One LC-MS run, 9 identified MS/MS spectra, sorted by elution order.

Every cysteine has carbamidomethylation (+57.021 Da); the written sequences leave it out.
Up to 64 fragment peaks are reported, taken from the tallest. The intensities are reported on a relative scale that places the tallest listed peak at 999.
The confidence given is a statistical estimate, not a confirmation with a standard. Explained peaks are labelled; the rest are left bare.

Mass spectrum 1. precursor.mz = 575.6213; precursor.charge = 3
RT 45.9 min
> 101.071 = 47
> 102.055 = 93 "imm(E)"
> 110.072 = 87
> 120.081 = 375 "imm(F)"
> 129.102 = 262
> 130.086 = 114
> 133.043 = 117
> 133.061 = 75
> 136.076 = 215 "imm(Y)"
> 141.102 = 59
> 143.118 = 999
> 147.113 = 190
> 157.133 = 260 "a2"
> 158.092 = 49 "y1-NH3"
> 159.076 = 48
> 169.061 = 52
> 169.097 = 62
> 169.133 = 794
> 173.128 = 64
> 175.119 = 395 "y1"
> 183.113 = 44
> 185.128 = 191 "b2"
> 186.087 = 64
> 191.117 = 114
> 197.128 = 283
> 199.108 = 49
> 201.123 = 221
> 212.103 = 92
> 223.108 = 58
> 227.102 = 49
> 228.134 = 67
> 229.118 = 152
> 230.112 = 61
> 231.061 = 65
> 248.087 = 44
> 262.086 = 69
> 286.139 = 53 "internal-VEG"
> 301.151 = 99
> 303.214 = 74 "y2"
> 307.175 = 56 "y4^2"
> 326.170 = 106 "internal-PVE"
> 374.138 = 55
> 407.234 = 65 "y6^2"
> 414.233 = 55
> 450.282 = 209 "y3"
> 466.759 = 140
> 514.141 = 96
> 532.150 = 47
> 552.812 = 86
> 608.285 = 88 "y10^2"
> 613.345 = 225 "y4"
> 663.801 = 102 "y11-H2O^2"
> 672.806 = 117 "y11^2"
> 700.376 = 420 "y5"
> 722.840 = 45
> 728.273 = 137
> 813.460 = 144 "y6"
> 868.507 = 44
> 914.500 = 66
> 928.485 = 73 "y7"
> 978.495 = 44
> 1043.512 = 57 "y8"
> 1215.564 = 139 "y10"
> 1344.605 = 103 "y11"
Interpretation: IAPVEGDDDLSYFKR - 99%

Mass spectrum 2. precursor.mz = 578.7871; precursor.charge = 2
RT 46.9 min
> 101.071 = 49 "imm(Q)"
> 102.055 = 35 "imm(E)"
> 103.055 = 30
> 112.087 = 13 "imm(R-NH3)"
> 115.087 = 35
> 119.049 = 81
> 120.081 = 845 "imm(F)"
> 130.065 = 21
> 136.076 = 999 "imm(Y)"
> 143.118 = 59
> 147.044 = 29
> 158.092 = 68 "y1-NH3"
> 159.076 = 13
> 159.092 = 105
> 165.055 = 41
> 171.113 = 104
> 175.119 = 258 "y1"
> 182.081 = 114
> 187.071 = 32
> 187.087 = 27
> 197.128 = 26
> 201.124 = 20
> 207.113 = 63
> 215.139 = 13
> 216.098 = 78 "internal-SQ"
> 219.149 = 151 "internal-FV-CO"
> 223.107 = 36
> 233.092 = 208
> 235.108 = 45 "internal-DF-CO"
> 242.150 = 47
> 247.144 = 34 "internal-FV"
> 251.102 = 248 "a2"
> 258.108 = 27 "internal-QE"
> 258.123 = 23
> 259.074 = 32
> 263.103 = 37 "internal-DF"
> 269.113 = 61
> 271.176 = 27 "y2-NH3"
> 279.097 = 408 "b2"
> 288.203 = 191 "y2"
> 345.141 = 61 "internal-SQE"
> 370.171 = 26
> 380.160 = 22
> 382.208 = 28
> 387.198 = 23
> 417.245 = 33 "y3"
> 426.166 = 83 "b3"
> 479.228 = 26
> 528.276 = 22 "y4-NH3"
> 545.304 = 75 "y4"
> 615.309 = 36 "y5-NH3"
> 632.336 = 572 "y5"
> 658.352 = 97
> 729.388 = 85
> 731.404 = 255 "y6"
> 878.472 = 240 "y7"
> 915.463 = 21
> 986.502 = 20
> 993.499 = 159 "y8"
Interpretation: YDFVSQELR - 99%

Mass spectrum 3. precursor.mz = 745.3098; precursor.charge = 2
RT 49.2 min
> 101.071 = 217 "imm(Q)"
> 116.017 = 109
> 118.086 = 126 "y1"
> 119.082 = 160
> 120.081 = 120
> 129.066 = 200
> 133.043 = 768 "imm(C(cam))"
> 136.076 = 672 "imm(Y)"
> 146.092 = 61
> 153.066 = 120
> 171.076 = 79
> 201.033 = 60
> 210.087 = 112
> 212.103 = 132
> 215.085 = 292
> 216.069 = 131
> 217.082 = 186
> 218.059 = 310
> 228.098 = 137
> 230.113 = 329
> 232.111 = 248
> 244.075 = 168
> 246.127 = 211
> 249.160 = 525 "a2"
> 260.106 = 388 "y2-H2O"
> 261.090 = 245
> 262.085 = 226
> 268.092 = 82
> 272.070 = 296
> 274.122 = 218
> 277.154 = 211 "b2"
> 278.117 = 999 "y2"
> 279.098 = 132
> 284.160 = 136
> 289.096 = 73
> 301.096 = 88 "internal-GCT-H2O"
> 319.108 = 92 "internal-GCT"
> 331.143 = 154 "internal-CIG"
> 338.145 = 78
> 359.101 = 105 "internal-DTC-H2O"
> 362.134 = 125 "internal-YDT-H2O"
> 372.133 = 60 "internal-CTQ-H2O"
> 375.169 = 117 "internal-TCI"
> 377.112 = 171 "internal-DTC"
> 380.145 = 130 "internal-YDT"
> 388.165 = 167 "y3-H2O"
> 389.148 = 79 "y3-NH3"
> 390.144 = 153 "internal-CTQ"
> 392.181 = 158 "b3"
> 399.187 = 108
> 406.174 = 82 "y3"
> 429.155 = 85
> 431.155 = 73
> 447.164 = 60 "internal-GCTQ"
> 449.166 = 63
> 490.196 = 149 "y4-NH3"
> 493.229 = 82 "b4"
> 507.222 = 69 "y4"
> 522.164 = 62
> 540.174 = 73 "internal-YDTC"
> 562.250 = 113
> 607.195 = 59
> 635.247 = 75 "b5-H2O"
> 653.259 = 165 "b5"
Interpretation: IYDTCIGCTQCV - 99%

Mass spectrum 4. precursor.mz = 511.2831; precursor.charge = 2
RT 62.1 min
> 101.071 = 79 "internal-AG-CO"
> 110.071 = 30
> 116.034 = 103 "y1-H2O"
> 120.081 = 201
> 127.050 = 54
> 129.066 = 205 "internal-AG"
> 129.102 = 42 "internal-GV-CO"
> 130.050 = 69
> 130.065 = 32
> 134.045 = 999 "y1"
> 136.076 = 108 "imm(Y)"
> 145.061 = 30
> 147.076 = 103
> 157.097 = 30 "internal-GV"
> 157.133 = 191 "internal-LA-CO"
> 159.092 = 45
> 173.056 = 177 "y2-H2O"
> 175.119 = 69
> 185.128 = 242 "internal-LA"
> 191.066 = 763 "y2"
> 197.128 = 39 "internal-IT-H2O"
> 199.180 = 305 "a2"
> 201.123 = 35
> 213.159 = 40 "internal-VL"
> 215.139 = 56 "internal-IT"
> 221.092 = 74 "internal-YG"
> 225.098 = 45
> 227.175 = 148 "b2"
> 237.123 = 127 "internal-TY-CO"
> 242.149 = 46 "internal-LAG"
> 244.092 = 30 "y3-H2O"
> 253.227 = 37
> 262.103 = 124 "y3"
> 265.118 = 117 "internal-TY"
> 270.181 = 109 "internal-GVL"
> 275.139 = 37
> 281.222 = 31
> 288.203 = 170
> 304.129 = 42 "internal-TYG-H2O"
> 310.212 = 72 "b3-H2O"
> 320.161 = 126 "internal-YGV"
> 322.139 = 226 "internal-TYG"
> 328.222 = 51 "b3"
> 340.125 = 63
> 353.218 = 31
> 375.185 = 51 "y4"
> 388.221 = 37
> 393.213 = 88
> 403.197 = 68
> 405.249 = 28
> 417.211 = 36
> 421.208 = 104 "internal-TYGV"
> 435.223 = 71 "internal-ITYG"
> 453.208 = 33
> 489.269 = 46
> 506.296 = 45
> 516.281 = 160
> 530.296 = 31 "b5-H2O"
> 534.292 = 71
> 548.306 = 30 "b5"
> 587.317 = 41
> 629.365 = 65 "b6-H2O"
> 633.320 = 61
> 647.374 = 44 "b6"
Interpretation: LITYGVLAGD - 99%

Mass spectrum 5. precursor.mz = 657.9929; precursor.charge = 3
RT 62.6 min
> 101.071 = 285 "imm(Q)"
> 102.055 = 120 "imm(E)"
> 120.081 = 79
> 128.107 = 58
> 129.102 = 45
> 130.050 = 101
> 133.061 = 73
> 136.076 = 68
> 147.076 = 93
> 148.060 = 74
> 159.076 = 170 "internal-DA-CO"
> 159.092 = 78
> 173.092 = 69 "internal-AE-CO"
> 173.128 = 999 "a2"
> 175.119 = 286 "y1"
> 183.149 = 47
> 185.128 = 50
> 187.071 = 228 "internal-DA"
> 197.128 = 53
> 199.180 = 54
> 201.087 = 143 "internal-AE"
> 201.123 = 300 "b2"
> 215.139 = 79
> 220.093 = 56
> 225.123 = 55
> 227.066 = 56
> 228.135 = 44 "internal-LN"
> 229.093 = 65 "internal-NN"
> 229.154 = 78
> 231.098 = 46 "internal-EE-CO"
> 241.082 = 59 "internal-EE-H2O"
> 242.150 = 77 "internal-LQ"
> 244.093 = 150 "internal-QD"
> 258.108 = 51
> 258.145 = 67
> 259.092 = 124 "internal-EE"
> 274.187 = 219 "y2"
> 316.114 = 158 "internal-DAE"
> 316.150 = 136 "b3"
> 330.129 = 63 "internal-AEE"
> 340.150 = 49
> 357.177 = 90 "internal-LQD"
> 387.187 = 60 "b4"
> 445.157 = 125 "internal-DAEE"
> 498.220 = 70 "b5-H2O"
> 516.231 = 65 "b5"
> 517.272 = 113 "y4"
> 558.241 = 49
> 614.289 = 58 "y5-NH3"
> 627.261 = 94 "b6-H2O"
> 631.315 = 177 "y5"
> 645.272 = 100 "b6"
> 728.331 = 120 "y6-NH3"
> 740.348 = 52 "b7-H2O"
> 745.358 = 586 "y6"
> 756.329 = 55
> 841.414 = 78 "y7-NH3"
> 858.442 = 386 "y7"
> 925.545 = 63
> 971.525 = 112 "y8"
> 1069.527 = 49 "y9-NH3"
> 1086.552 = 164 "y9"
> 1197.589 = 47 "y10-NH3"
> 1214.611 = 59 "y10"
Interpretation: TVDAEELQDLLNNNEVR - 99%

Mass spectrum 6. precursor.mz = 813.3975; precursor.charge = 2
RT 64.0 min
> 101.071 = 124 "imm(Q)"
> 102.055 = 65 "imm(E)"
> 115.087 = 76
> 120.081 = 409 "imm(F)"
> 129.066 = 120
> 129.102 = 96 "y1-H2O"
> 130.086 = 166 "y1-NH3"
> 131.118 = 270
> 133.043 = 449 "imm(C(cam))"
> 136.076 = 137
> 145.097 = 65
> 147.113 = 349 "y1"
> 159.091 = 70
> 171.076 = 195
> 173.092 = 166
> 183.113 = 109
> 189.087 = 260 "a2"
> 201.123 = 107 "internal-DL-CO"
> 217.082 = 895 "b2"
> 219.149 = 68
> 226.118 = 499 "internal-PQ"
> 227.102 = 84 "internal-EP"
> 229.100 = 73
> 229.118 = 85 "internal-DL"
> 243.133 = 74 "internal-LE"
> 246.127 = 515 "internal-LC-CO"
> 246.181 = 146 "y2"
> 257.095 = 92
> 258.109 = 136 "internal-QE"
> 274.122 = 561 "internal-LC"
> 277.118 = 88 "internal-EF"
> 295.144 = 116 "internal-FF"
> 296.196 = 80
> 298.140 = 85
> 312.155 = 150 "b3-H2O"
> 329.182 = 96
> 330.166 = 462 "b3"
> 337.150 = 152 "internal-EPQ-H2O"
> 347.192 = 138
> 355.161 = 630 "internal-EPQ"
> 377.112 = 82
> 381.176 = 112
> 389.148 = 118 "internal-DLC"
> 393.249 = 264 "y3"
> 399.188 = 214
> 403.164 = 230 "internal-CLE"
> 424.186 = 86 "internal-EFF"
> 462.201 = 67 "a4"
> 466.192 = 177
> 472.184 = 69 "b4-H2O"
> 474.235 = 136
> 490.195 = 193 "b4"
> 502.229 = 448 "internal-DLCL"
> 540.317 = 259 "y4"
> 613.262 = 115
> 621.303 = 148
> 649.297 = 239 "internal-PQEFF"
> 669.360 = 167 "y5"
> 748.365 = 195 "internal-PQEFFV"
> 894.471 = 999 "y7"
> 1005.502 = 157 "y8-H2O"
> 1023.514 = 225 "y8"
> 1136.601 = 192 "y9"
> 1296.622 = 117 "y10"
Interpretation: TDLCLEPQEFFVK - 99%

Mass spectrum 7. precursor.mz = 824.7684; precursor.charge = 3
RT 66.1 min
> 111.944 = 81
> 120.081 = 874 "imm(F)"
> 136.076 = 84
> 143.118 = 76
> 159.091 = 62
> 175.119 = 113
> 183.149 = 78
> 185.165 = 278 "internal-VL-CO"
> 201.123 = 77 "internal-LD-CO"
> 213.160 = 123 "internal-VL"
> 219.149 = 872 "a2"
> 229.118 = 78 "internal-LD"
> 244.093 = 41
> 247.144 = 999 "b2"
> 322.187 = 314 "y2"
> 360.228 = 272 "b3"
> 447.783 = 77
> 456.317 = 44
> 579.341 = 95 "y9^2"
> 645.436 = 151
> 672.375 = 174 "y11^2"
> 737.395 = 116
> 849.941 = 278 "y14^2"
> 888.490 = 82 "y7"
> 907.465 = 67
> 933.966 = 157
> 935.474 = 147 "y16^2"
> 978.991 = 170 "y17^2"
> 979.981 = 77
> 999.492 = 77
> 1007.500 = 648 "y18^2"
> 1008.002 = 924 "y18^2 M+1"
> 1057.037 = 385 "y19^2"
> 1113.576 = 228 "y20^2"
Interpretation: FVLVGSGNPEEGELRPQLLDRF - 90%

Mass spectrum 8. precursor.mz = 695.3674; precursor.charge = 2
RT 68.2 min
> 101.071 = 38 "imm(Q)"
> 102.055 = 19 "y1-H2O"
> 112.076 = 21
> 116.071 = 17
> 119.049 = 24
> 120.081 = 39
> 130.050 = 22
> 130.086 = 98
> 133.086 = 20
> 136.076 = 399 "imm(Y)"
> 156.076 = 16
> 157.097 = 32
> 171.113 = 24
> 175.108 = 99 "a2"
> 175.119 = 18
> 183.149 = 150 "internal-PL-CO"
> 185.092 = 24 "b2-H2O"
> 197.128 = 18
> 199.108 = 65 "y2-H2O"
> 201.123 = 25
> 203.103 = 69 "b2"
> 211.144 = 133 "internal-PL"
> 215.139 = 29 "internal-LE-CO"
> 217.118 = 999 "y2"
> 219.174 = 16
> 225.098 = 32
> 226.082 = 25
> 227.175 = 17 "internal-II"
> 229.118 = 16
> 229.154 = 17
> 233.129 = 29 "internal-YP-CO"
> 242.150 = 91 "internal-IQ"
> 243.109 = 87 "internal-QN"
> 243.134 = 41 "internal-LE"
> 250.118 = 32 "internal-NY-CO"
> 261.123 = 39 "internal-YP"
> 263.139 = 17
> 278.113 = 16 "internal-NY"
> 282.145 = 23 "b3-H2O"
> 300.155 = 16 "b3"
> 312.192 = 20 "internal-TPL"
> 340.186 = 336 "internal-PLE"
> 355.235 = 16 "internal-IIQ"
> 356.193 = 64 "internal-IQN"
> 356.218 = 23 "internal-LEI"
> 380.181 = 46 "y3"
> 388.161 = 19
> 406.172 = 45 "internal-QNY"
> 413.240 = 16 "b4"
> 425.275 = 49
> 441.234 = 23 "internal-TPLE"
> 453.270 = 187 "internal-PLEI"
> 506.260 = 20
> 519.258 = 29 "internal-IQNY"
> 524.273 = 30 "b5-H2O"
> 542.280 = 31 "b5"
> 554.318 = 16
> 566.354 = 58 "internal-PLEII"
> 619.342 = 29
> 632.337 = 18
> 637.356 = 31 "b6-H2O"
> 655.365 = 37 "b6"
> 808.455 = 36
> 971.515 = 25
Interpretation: TTPLEIIQNYPT - 99%

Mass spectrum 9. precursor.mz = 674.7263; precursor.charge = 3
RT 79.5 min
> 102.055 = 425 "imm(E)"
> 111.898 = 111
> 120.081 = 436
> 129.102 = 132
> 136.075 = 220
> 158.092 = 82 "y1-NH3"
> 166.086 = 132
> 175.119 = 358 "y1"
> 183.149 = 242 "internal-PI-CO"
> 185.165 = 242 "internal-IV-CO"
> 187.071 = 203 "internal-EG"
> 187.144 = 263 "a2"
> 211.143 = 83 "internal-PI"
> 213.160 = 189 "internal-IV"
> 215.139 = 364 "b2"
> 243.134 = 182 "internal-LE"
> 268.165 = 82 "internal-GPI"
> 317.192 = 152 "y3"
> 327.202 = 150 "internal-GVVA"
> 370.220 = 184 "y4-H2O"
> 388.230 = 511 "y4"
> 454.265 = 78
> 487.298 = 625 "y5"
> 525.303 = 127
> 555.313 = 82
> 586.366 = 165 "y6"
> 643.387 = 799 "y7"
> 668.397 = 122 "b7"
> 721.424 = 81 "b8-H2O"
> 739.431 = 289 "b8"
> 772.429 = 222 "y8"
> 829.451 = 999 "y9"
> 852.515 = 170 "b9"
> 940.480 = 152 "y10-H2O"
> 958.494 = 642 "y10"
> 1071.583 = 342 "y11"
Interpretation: ITSGPIVAIVLEGEGVVAAAR - 99%

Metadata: Derived from Synechococcus elongatus PCC 7942 = FACHB-805. The study examines how thylakoid membranes and photosynthetic complexes are formed in the cyanobacterium Synechococcus elongatus PCC 7942. Thylakoid biogenesis was modulated by light: cultures were grown 14 days under growth light or high light, then the high-light culture was moved to low light for 5 days. Thylakoid membrane proteomes were compared across these stages by label-free quantification. Sample conditions: strain: PCC 7942; material: isolated thylakoid membranes; genotype: wild type; medium: BG11; treatment: growth light (40 µmol photons m-2 s-1); time: 14 days. Digestion was done with trypsin. Instrument: Q Exactive.